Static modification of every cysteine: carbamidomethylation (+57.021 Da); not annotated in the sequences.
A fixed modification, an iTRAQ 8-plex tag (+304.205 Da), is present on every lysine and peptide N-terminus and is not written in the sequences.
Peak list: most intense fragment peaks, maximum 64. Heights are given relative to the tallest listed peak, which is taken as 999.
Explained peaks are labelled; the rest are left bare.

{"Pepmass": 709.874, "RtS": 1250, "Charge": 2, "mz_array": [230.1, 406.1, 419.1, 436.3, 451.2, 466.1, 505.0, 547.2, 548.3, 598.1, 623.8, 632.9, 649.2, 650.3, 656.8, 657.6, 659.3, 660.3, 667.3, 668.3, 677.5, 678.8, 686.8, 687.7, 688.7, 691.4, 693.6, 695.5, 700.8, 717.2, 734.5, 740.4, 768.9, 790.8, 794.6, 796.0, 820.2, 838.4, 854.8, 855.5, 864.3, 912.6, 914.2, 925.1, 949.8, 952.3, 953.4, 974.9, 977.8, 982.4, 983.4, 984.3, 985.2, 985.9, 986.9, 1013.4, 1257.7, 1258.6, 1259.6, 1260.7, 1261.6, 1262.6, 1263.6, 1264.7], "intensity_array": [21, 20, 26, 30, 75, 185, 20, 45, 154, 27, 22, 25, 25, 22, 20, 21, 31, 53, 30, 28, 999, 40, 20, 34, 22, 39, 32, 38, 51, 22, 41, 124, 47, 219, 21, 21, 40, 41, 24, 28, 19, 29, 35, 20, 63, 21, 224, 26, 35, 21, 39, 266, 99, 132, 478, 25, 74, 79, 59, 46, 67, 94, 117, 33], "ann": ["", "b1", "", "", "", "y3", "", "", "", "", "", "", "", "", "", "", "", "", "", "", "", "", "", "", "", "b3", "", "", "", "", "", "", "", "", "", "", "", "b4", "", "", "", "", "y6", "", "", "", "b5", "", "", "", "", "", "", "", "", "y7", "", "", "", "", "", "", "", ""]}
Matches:
1) TVWFDYQR | 90%
Modifications: only the fixed ones; Explained intensity: 12%; Backbone bonds with an ion: 5 of 7; Protein's organism: Saccharomyces cerevisiae; Precursor neutral mass: 1417.733 Da

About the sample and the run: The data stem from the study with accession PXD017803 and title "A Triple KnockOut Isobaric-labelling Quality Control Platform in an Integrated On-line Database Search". organism=Saccharomyces cerevisiae. The digestion used trypsin. The data were collected using CID fragmentation. The fragment scans are low resolution (about ±0.5 m/z).